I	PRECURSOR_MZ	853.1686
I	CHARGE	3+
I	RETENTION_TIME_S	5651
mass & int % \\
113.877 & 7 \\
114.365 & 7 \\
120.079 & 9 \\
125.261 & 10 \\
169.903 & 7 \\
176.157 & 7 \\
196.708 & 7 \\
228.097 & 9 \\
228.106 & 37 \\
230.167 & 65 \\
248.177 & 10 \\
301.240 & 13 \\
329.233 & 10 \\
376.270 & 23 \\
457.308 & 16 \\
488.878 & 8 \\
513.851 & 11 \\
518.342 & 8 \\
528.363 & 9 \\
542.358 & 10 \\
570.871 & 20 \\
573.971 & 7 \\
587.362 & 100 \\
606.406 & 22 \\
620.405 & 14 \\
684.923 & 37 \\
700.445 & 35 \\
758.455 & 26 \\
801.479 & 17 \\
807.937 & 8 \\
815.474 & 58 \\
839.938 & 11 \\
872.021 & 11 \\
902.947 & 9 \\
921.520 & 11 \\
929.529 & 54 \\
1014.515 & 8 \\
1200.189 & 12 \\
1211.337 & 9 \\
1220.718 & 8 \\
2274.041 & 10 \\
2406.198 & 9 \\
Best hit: [TMT6plex]-VLNK[TMT6plex]LGGVEFNIDLPNK[TMT6plex] (high)
Calculated mass: 2556.5248 Da; Precursor error: -15.9 ppm; Matched intensity: 67%; Bonds covered: 12 of 16; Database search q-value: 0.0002; From protein: Copper transport protein ATOX1 (Atox1, O08997); Residues: 22-38; Taxon: Mus musculus
Explained peaks: 120.08: imm F; 230.17: whole tag; 301.24: a1; 329.23: b1; 376.27: y1; 457.31: b4^2; 513.85: b5^2; 528.36: a3; 542.36: b6^2; 570.87: b7^2; 587.36: y3; 620.41: b8^2; 684.92: b9^2; 700.45: y4; 758.46: b10^2; 815.47: y5; 872.02: b12^2; 929.53: b13^2

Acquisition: Organism(s): Mus musculus. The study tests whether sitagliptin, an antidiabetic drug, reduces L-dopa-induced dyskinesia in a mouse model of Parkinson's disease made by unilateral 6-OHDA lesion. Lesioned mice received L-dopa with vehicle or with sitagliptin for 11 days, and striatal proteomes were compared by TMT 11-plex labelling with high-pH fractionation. Sample details: run type: fraction series; material: striatum; mixed conditions: vehicle + L-dopa and sitagliptin + L-dopa; fraction: fraction 03. For digestion, trypsin was used. Note that the data were acquired on Orbitrap Exploris 240 with HCD fragmentation.